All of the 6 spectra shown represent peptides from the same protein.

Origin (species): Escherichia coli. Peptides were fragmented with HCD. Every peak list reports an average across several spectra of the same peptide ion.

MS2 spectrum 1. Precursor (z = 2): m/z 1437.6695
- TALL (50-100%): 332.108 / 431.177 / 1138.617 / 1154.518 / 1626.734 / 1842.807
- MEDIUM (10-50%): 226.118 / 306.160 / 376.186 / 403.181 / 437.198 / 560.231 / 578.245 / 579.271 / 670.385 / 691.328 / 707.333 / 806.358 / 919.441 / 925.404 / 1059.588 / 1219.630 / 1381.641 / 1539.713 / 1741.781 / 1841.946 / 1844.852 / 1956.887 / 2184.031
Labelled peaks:
ion	m/z
y(18)	1842.807
b(3)	332.108
y(10)	1154.518
y(16)	1626.734
b(4)	431.177
y(15)	1539.713
y(21)	2184.031
y(13)	1381.641
b(5)	578.245
y(17)	1741.781
y(5)	579.271
a(4)	403.181
y(8)	925.404
b(7)	806.358
y(3)	437.198
b(5)-H2O	560.231
b(6)	691.328
y(6)	707.333
b(8)	919.441
int. FID	376.186
y(2)	306.160
Possible sequences:
* SEDVFIDLLTDSGTGAVTQSMQAAMMR (0.99)

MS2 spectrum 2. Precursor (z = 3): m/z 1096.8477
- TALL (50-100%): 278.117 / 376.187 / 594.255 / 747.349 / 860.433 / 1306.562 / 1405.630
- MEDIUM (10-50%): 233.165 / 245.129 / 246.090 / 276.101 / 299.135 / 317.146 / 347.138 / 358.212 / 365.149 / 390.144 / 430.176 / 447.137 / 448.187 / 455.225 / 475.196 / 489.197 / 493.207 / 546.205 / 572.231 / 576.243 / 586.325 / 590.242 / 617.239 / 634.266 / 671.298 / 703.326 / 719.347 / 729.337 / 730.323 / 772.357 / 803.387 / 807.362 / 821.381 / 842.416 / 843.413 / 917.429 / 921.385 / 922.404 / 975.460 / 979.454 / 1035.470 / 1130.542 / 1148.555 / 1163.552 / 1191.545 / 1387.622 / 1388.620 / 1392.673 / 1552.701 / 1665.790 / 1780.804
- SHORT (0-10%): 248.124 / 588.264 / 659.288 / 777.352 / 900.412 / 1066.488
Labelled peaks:
ion	m/z
b(13)	1405.630
b(8)	860.433
int. FID	376.187
b(7)	747.349
y(2)	278.117
b(12)	1306.562
y(5)	594.255
b(4)	390.144
y(3)	365.149
b(7)-NH3	730.323
b(14)	1552.701
b(16)	1780.804
b(9)	975.460
int. TQS	317.146
int. TQS-H2O	299.135
b(6)	634.266
y(4)	493.207
b(8)-NH3	843.413
int. PFLLD	586.325
b(6)-NH3	617.239
b(13)-H2O isotope	1388.620
b(13)-H2O	1387.622
b(7)-H2O	729.337
b(8)-H2O	842.416
y(10)	979.454
a(11)	1163.552
b(3)	276.101
b(15)	1665.790
int. MN	246.090
int. PFL	358.212
y(4)-H2O	475.196
int. TQSM	448.187
y(8)	821.381
b(11)	1191.545
int. PF	245.129
y(3)-H2O	347.138
int. DSED	447.137
a(7)	719.347
y(5)-H2O	576.243
y(11)	1066.488
Possible sequences:
* SGMNPFLLDSEDVFIDLLTDSGTGAVTQSMQ (0.99)

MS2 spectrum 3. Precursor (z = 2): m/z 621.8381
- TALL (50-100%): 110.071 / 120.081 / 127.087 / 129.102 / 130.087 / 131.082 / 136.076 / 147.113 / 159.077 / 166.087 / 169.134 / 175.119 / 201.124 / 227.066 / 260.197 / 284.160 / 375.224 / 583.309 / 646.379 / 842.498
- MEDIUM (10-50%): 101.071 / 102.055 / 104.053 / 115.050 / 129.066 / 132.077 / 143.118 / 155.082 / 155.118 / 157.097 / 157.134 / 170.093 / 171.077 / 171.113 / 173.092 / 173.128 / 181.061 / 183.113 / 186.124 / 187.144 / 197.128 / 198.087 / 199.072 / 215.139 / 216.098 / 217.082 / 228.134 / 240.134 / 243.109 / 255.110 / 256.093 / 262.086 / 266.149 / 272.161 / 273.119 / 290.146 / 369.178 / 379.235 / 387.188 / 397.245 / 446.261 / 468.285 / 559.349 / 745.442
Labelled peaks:
ion	m/z
y(1)	147.113
a(2)	131.082
y(8)	842.498
b(2)	159.077
y(1)-H2O	129.102
y(3)	375.224
y(6)	646.379
y(2)	260.197
y(1)-NH3	130.087
int. PVS	284.160
int. PVSLAN[Deamidated]	583.309
y(4)	446.261
immonium Q	101.071
b(3)	216.098
int. GGQ	243.109
int. SLAN[Deamidated]	387.188
b(4)	273.119
int. PVS-H2O	266.149
b(3)-H2O	198.087
int. PVSL	397.245
y(7)	745.442
y(5)	559.349
int. PVSLA	468.285
b(4)-H2O	255.110
int. SLA	272.161
Possible sequences:
* SAGGQPVSLAN[Deamidated]LK (0.99)

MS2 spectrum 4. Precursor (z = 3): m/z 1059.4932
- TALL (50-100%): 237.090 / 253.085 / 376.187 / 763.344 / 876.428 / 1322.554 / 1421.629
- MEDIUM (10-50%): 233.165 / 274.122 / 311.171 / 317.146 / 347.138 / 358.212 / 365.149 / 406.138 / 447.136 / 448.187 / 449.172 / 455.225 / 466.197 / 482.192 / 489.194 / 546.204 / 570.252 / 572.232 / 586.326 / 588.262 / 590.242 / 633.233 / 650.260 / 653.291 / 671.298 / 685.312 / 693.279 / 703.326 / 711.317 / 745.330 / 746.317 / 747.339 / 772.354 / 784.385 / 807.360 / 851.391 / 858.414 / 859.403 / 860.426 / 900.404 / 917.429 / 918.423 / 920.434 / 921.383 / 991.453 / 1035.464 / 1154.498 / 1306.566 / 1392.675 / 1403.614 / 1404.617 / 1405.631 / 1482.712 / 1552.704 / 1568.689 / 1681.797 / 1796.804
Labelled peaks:
ion	m/z
int. FID	376.187
y(2)	237.090
b(13)	1421.629
b(8)	876.428
b(7)	763.344
b(12)	1322.554
y(4)	466.197
b(7)-NH3	746.317
y(3)-H2O	347.138
y(3)	365.149
b(4)	406.138
b(9)	991.453
b(14)	1568.689
b(6)	650.260
int. TQS	317.146
b(16)	1796.804
b(8)-NH3	859.403
y(4)-H2O	448.187
int. DSED	447.136
y(4)-NH3	449.172
int. PFL	358.212
b(8)-H2O	858.414
y(12)	1154.498
b(7)-H2O	745.330
int. PFLLD	586.326
b(13)-H2O	1403.614
y(9)	851.391
b(6)-NH3	633.233
Possible sequences:
* SGM[Oxidation]NPFLLDSEDVFIDLLTDSGTGAVTQSM (0.99)

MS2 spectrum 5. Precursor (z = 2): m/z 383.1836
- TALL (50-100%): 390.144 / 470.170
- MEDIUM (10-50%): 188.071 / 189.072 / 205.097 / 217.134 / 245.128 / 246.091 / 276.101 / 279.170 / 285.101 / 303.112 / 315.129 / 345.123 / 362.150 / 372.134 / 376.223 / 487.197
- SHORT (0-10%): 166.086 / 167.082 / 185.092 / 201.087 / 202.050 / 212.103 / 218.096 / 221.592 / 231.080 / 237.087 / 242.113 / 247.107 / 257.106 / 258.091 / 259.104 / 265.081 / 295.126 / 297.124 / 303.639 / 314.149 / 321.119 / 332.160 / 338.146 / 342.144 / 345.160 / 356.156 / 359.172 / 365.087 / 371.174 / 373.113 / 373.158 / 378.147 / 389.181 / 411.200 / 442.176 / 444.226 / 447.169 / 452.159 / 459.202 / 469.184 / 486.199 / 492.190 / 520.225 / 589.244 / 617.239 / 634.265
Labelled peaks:
ion	m/z
b(4)	390.144
b(5)-NH3	470.170
int. PF-CO	217.134
int. MN	246.091
b(5)	487.197
b(3)	276.101
int. PF	245.128
a(4)	362.150
int. GM	189.072
b(4)-H2O	372.134
y(3)	376.223
y(2)	279.170
int. GMN	303.112
b(6)-NH3	617.239
b(4)-NH3	373.113
b(5)-H2O	469.184
b(6)	634.265
int. NPF	359.172
b(3)-H2O	258.091
int. NP	212.103
a(5)	459.202
int. MN-CO	218.096
Possible sequences:
* SGMNPFL (0.95)

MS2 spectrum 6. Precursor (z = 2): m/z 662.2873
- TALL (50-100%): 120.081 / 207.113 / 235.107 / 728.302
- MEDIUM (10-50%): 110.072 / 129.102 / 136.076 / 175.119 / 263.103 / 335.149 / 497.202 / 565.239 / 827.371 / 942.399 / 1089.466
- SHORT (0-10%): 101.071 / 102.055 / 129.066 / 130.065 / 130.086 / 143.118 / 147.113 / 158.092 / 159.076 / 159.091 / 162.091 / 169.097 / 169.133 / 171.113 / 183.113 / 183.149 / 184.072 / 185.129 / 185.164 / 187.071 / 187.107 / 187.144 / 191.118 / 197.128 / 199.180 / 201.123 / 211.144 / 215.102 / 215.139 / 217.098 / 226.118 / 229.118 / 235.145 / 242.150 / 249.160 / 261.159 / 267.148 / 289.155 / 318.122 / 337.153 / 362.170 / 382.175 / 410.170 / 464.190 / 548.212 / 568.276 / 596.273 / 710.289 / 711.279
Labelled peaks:
ion	m/z
a(2)	207.113
immonium F	120.081
y(5)	728.302
b(2)	235.107
y(7)	942.399
y(8)	1089.466
y(6)	827.371
y(4)	565.239
y(1)	175.119
y(2)	335.149
immonium Y	136.076
int. FD	263.103
b(4)	497.202
y(3)	464.190
immonium E	102.055
int. FDV	362.170
y(2)-NH3	318.122
int. FFD	410.170
y(1)-NH3	158.092
int. DV-CO	187.107
b(3)	382.175
b(2)-H2O	217.098
y(5)-H2O	710.289
y(5)-NH3	711.279
b(5)	596.273
y(4)-NH3	548.212
a(5)	568.276
int. DV	215.102
Possible sequences:
* SFFDVYTEC[Carbamidomethyl]R (0.99)

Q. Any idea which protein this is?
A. Tryptophanase (tnaA, P0A853).

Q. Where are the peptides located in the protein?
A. SGMNPFL (34-40), SGMNPFLLDSEDVFIDLLTDSGTGAVTQSM (34-63), SGMNPFLLDSEDVFIDLLTDSGTGAVTQSMQ (34-64), SEDVFIDLLTDSGTGAVTQSMQAAMMR (43-69), SAGGQPVSLANLK (199-211), SFFDVYTECR (286-295).

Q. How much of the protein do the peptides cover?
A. The peptides cover 59 of the 471 residues, i.e. 13%.